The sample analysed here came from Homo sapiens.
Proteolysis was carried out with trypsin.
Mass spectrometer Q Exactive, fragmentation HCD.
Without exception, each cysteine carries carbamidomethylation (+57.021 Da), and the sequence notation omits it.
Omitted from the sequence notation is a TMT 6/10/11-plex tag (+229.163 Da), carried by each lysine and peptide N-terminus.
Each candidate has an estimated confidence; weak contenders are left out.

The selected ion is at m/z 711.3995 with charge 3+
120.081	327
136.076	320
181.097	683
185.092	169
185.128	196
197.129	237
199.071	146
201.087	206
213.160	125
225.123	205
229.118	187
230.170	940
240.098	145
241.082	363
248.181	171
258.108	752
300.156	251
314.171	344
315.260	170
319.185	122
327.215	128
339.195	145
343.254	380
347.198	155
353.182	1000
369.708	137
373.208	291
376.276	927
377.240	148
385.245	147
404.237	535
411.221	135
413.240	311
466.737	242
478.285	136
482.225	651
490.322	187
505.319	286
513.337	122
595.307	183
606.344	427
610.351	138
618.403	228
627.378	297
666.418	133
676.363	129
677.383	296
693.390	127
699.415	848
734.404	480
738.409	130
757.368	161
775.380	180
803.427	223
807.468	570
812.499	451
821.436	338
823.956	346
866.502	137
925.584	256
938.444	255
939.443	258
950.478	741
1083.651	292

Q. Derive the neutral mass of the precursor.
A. 2131.177 Da [(m/z − 1.00728) × 3].

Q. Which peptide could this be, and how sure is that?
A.
1. FTQAGSEVSALLGRIPSAV, probability 99%

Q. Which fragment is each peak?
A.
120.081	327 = immonium F
136.076	320 = unassigned
181.097	683 = unassigned
185.092	169 = unassigned
185.128	196 = unassigned
197.129	237 = unassigned
199.071	146 = unassigned
201.087	206 = unassigned
213.160	125 = unassigned
225.123	205 = unassigned
229.118	187 = unassigned
230.170	940 = cleaved tag
240.098	145 = unassigned
241.082	363 = unassigned
248.181	171 = unassigned
258.108	752 = unassigned
300.156	251 = unassigned
314.171	344 = unassigned
315.260	170 = unassigned
319.185	122 = unassigned
327.215	128 = internal LGR
339.195	145 = unassigned
343.254	380 = unassigned
347.198	155 = unassigned
353.182	1000 = unassigned
369.708	137 = unassigned
373.208	291 = y(4)
376.276	927 = unassigned
377.240	148 = b(1)
385.245	147 = internal SALL
404.237	535 = unassigned
411.221	135 = unassigned
413.240	311 = unassigned
466.737	242 = unassigned
478.285	136 = b(2)
482.225	651 = unassigned
490.322	187 = unassigned
505.319	286 = unassigned
513.337	122 = unassigned
595.307	183 = unassigned
606.344	427 = b(3)
610.351	138 = unassigned
618.403	228 = unassigned
627.378	297 = unassigned
666.418	133 = unassigned
676.363	129 = unassigned
677.383	296 = b(4)
693.390	127 = unassigned
699.415	848 = y(7)
734.404	480 = b(5)
738.409	130 = unassigned
757.368	161 = unassigned
775.380	180 = unassigned
803.427	223 = b(6)-H2O
807.468	570 = unassigned
812.499	451 = y(8)
821.436	338 = b(6)
823.956	346 = b(14)^2
866.502	137 = unassigned
925.584	256 = y(9)
938.444	255 = unassigned
939.443	258 = unassigned
950.478	741 = b(7)
1083.651	292 = y(11)